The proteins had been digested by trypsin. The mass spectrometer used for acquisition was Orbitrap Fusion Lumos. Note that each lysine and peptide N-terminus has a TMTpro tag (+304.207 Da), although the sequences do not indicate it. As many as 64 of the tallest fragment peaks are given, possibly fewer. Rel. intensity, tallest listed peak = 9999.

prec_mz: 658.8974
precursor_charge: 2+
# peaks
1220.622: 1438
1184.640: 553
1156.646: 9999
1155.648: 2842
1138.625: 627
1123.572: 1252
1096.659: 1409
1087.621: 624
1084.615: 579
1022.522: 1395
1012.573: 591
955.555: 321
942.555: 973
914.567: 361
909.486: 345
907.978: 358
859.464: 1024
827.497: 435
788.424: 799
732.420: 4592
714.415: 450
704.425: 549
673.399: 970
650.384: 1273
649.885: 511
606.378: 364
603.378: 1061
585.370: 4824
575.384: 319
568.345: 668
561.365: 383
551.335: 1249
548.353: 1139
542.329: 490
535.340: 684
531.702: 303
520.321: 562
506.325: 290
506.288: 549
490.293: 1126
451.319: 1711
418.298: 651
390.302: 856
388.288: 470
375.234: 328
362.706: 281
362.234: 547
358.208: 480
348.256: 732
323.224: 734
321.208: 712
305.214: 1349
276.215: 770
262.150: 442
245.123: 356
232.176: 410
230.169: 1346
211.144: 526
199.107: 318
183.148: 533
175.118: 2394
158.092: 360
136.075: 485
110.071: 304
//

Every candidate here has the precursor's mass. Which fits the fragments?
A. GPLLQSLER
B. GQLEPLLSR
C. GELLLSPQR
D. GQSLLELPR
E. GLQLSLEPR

Answer: B (GQLEPLLSR). In terms of matched b and y ions, the counts are 3 for A, 12 for B, 3 for C, 5 for D and 5 for E.

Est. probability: 99%
Fragment annotation:
158.092: y(1)-NH3
175.118: y(1)
245.123: y(2)-NH3
262.150: y(2)
305.214: tag ion
358.208: y(3)-NH3
362.234: b(1)
375.234: y(3)
490.293: b(2)
568.345: y(5)-NH3
575.384: a(3)
585.370: y(5)
603.378: b(3)
649.885: precursor-H2O(2+)
650.384: precursor-NH3(2+)
704.425: a(4)
714.415: y(6)
732.420: b(4)
827.497: y(7)
942.555: b(6)
955.555: y(8)